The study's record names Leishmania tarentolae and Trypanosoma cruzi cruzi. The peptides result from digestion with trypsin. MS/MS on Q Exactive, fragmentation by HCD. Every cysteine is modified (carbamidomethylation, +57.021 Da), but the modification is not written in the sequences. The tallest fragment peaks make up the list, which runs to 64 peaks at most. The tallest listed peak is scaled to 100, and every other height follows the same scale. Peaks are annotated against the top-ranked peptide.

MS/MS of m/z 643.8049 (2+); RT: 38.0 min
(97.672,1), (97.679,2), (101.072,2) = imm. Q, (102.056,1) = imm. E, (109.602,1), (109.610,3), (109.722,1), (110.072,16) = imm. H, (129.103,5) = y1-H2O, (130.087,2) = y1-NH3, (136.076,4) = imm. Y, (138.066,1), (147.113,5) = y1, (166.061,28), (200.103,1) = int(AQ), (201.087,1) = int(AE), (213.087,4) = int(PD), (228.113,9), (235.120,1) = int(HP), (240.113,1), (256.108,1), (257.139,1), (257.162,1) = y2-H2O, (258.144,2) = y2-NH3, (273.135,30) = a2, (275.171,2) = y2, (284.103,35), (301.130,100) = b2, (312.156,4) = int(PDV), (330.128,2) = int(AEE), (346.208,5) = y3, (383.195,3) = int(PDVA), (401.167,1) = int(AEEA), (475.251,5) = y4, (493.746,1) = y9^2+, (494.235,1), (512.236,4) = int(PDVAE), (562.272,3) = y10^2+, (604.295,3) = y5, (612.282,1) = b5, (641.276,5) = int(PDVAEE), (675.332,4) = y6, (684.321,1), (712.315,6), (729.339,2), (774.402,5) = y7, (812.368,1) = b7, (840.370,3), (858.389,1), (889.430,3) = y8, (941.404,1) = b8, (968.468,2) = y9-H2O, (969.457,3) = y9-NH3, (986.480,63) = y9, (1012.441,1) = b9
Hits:
1. YHPDVAEEAQK (confident, 99%)
Modifications: none | Monoisotopic mass: 1285.5939 Da | Error: +1.1 ppm | Explained intensity: 75% | Bond coverage: 10 of 10 | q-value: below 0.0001 | From protein: Dnaj-like protein (LtaPh_3011400, A0A640KMY6) | Position in protein: 97-107 | Precursor neutral mass: 1285.595 Da | Residues whose order the peaks leave open: none